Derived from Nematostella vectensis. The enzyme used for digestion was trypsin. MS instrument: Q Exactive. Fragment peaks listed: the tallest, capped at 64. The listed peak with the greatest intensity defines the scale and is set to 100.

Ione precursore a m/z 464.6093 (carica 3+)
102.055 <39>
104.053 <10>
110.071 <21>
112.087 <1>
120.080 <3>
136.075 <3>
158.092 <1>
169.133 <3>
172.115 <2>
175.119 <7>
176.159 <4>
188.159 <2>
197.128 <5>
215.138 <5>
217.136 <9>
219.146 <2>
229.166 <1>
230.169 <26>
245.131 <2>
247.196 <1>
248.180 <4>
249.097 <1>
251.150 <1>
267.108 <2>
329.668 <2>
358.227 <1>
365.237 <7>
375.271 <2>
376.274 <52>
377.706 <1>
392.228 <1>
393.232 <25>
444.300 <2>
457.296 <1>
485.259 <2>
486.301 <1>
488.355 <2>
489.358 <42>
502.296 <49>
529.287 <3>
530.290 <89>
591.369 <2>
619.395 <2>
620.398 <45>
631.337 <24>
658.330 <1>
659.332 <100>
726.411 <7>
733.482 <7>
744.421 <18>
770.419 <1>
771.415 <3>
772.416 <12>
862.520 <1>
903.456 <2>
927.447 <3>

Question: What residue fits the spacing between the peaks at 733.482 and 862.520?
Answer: Delta = 129.038; match: glutamate (E) (residue mass 129.043).

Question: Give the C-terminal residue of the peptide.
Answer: Lysine, i.e. K.

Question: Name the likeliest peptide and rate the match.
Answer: [TMT6plex]-YHEIMIK[TMT6plex]
Confidence: 99%

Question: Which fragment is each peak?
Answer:
102.055	E immonium
104.053	M immonium
110.071	H immonium
136.075	Y immonium
217.136	int IM-CO
230.169	cleaved tag
245.131	int IM
249.097	int HE-H2O
267.108	int HE
365.237	a1
376.274	y1
377.706	b4-H2O 2+
393.232	b1
489.358	y2
502.296	a2
530.290	b2
620.398	y3
631.337	a3
659.332	b3
733.482	y4
744.421	a4
772.416	b4
862.520	y5
903.456	b5